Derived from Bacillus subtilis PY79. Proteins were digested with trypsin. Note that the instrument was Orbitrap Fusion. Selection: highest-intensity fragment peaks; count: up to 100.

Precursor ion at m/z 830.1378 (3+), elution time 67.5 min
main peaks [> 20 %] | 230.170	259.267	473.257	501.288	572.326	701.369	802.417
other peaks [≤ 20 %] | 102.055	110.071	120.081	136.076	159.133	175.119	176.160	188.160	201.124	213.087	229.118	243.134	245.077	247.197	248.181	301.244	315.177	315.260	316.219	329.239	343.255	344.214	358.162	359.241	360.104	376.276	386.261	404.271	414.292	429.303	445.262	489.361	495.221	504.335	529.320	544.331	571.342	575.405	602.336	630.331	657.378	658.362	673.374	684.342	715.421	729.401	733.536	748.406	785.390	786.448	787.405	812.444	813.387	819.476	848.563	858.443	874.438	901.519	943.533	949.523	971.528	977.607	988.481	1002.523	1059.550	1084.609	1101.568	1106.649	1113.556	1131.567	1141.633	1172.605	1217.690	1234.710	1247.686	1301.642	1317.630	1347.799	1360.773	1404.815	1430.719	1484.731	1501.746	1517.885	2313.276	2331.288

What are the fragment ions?
376.276 (y1 +K[+229.1629]), 733.536 (y2 +K[+229.1629]), 848.563 (y3 +N[+0.9840]), 977.607 (y4 +E), 1106.649 (y5 +E), 1234.710 (y6 +Q), 1347.799 (y7 +L), 1404.815 (y8 +G), 1517.885 (y9 +I), 329.239 (b1 +[+229.1629]-V), 386.261 (b2 +G), 501.288 (b3 +D), 630.331 (b4 +E), 729.401 (b5 +V), 858.443 (b6 +E), 971.528 (b7 +I), 1084.609 (b8 +I), 1141.633 (b9 +G), 1217.690 (y6-NH3), 301.244 (a1), 602.336 (a4), 943.533 (a7), 358.162 (internal-EVE), 102.055 (imm(E)), 230.170 (tag ion)

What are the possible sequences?
[+229.1629]-VGDEVEIIGLQEEN[+0.9840]K[+229.1629]K[+229.1629] - confident

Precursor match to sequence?
Calculated m/z 830.1420 implies an error of -5.0 ppm.

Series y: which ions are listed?
y1, y2, y3, y4, y5, y6, y7, y8 and y9.

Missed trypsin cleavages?
Yes: after K15 (1 in all).

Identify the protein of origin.
Elongation factor Tu (tuf, P33166), residues 240 to 255.